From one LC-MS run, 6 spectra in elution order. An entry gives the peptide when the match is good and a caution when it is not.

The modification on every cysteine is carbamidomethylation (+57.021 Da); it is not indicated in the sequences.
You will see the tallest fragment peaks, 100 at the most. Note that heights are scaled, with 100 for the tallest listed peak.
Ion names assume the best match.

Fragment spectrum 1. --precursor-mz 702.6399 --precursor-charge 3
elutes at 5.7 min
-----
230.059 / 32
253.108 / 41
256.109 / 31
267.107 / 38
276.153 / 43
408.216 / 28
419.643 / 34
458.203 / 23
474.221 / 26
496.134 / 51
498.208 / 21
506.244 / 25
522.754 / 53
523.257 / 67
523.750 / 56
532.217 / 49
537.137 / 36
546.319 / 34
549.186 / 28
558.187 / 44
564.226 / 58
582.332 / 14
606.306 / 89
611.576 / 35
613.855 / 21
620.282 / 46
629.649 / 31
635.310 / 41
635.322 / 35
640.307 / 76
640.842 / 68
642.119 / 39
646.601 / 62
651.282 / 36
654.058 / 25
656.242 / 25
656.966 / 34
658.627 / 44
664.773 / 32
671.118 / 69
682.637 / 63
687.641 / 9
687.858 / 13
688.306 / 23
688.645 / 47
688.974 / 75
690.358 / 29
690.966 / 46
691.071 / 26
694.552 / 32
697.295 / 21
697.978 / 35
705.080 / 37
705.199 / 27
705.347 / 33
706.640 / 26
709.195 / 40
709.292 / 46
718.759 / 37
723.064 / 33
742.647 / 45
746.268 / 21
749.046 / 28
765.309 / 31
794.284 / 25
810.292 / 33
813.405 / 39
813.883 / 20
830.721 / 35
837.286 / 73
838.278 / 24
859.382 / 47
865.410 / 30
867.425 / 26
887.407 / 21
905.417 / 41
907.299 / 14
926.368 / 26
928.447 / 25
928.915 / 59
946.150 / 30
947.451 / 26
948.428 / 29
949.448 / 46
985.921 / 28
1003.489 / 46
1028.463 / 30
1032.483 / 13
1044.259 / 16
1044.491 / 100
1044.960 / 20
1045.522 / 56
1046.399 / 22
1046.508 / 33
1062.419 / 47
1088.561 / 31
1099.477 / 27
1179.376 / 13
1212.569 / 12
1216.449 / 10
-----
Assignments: 474.221 (y7^2) | 522.754 (y8^2) | 523.257 (y8^2+i) | 549.186 (b4) | 635.322 (y10^2) | 690.358 (y5) | 837.286 (b6) | 859.382 (y13^2) | 947.451 (y7) | 1044.491 (y8) | 1062.419 (b8)
Plausible peptides:
  HNHCCQPKPPCCIK[+43.0058]AR | 35%
  anything else | 65%

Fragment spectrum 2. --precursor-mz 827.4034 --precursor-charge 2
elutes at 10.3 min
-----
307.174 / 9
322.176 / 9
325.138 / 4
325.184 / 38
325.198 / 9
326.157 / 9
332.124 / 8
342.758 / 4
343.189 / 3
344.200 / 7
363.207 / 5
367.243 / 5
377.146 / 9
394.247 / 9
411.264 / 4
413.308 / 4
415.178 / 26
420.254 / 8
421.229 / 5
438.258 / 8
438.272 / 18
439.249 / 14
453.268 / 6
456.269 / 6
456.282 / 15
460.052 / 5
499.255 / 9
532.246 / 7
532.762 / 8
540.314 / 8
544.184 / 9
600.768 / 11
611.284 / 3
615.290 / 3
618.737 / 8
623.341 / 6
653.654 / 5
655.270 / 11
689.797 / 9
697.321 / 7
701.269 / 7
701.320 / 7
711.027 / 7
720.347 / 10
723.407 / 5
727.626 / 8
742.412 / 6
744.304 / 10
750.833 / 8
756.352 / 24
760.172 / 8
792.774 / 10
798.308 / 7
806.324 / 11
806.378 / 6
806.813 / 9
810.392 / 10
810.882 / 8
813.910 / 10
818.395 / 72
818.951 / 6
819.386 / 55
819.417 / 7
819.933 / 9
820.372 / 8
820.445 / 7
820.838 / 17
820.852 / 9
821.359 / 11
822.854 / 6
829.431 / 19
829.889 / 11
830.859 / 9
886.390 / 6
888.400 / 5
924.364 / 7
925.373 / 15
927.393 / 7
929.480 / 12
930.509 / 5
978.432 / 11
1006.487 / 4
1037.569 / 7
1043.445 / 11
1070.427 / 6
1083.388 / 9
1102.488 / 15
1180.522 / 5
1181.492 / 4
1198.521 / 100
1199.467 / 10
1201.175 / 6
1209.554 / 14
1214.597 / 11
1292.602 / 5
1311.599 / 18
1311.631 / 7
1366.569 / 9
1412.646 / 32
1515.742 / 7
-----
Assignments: 325.184 (b3-H2O) | 343.189 (b3) | 438.272 (b4-H2O) | 439.249 (b4-NH3) | 456.282 (b4) | 499.255 (y4) | 611.284 (y5-NH3) | 623.341 (b6-NH3) | 756.352 (y6) | 818.395 (prec-H2O^2) | 1180.522 (y10-H2O) | 1181.492 (y10-NH3) | 1198.521 (y10) | 1292.602 (b11) | 1311.631 (y11) | 1412.646 (y12)
Plausible peptides:
  QITIPSQ[+0.9840]EQEHSQK | 55%
  QITIPSQEQ[+0.9840]EHSQK | 20%
  anything else | 25%
Same sequence; the site is what is uncertain.

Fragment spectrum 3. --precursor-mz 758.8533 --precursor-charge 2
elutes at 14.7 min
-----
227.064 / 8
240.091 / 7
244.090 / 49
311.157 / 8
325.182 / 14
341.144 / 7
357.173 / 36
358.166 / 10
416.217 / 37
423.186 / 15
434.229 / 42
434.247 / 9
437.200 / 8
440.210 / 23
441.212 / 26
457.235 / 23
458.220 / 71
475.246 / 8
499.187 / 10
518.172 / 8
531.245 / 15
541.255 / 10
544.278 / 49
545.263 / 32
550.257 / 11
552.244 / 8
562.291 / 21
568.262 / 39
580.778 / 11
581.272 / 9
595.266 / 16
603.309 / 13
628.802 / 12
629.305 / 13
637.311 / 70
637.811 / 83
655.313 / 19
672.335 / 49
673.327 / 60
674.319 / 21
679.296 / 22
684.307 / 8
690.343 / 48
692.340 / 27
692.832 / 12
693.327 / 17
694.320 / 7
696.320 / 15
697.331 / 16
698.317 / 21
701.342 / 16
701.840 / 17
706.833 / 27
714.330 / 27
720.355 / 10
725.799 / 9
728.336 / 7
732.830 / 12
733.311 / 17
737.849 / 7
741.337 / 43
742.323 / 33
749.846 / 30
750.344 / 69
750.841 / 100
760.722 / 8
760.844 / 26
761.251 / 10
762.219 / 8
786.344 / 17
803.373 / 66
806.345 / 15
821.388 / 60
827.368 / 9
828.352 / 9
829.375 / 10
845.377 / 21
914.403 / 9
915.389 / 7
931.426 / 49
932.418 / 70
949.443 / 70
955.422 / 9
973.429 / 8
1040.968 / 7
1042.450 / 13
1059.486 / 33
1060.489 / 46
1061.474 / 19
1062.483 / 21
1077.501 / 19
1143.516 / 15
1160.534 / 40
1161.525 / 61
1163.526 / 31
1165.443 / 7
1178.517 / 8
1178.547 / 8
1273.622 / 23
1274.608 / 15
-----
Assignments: 227.064 (b2-NH3) | 244.090 (b2) | 325.182 (int QLT[-18.0106]) | 357.173 (b3) | 416.217 (y4-H2O) | 423.186 (b4-NH3) | 434.229 (y4) | 440.210 (b4) | 544.278 (y5-H2O) | 545.263 (y5-NH3) | 550.257 (b5-H2O) | 562.291 (y5) | 568.262 (b5) | 580.778 (y10^2) | 628.802 (y11-NH3^2) | 629.305 (y11-NH3^2+i) | 637.311 (y11^2) | 637.811 (y11^2+i) | 672.335 (y6-H2O) | 673.327 (y6-NH3) | 679.296 (b6-NH3) | 690.343 (y6) | 692.340 (y12-H2O^2) | 692.832 (y12-NH3^2) | 696.320 (b6) | 701.342 (y12^2) | 701.840 (y12^2+i) | 749.846 (prec-H2O^2) | 750.344 (prec-NH3^2) | 750.841 (prec-NH3^2+i) | 803.373 (y7-H2O) | 821.388 (y7) | 827.368 (b7) | 931.426 (y8-H2O) | 932.418 (y8-NH3) | 949.443 (y8) | 955.422 (b8) | 1059.486 (y9-H2O) | 1060.489 (y9-NH3) | 1077.501 (y9) | 1143.516 (y10-NH3) | 1160.534 (y10) | 1273.622 (y11)
Plausible peptides:
  DQLT[-18.0106]QQMQQGTTR | 45%
  DQLTQQMQQGT[-18.0106]TR | 20%
  DQLTQQMQQGTT[-18.0106]R | 20%
  anything else | 15%
Same sequence; the site is what is uncertain.

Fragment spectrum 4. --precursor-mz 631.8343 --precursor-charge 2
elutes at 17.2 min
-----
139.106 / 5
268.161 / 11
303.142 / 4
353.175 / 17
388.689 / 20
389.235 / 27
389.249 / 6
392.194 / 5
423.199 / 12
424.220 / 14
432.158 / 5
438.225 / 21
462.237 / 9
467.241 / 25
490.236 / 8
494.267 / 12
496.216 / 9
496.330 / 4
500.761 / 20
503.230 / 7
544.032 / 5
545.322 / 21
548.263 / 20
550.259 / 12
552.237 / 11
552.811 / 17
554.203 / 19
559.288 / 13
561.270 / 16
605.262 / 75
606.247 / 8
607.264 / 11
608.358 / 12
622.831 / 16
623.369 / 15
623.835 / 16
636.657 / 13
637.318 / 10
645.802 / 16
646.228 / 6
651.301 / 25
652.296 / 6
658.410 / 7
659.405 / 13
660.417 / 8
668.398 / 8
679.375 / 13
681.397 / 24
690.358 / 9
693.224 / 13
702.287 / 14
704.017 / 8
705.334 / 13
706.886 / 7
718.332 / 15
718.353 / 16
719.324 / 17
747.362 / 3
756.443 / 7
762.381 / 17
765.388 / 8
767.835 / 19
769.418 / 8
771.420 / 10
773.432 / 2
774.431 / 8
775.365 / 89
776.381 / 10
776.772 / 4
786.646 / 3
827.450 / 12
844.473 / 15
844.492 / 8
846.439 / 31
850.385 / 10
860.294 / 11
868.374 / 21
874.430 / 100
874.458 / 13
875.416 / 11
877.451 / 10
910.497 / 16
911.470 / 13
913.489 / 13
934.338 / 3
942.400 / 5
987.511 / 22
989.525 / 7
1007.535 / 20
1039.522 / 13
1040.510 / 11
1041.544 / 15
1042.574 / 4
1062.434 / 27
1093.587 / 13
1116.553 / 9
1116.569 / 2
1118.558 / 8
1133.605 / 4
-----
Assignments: 303.142 (b5^2) | 353.175 (b3) | 389.235 (y3) | 490.236 (b4) | 494.267 (b9^2) | 545.322 (y5) | 550.259 (b10-NH3^2) | 559.288 (y10-NH3^2) | 605.262 (b5) | 622.831 (prec-H2O^2) | 658.410 (y6) | 718.353 (b6) | 773.432 (y7) | 775.365 (b7) | 846.439 (a8) | 874.430 (b8) | 910.497 (y8) | 987.511 (b9) | 1116.569 (b10)
Plausible peptides:
  QLE[-18.0106]HDIGVIEK | 65%
  anything else | 35%

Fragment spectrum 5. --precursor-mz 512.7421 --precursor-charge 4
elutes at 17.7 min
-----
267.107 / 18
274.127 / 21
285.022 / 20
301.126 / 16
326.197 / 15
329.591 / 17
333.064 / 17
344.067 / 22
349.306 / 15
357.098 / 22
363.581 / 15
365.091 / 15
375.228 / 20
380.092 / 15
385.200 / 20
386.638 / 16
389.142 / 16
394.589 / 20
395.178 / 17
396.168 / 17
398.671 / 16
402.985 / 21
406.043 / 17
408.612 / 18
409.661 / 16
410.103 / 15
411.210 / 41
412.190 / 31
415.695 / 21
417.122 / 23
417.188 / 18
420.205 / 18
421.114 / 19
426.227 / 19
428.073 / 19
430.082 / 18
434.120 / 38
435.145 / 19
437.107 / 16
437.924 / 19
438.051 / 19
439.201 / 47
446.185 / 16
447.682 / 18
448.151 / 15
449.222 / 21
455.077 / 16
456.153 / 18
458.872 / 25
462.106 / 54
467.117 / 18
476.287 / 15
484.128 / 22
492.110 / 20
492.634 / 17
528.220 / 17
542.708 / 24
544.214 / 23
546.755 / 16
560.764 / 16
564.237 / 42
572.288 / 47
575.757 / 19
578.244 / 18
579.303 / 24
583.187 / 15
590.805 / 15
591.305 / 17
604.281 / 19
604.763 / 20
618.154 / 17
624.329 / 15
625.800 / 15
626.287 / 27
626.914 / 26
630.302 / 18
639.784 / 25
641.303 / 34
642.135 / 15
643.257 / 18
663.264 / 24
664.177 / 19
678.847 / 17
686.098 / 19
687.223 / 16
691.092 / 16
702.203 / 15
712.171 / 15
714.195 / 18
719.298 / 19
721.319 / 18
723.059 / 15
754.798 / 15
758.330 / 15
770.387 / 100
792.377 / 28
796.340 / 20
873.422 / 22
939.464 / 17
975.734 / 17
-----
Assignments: -
Plausible peptides: no reliable match

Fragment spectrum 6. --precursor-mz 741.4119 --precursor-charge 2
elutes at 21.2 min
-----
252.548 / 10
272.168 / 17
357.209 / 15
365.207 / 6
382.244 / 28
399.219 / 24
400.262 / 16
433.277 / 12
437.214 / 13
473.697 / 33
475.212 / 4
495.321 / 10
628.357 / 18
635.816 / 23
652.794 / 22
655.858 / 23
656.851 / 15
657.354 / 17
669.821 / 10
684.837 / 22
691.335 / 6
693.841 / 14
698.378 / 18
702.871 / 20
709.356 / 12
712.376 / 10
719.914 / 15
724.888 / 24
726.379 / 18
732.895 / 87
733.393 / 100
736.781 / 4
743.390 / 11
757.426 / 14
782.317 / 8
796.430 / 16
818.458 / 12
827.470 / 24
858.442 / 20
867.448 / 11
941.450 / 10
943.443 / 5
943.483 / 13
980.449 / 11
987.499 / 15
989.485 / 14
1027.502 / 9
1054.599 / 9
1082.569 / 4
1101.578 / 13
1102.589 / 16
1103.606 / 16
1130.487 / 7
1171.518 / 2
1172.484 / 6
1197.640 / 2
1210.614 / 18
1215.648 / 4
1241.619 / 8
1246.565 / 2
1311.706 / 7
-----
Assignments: 272.168 (y2) | 357.209 (int IDK) | 382.244 (b3) | 400.262 (y3) | 495.321 (b4) | 655.858 (y11^2) | 709.356 (b6-NH3) | 726.379 (b6) | 732.895 (prec-NH3^2) | 733.393 (prec-NH3^2+i) | 827.470 (y7) | 987.499 (y8) | 1082.569 (b9)
Plausible peptides:
  K[+43.0058]PLLCAQIDKPR | 90%
Molecular formula: C64H112N20O18S; Residues whose order the peaks leave open: P2-L3, Q7-D9, P11-R12

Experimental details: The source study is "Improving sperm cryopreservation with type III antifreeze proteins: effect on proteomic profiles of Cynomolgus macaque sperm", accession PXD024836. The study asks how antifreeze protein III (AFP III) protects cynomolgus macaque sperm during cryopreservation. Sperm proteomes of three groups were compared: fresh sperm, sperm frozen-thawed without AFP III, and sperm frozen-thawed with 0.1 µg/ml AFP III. Conditions of this sample: organism: Macaca fascicularis; material: sperm. The proteins had been digested by trypsin. Instrument | timsTOF Pro.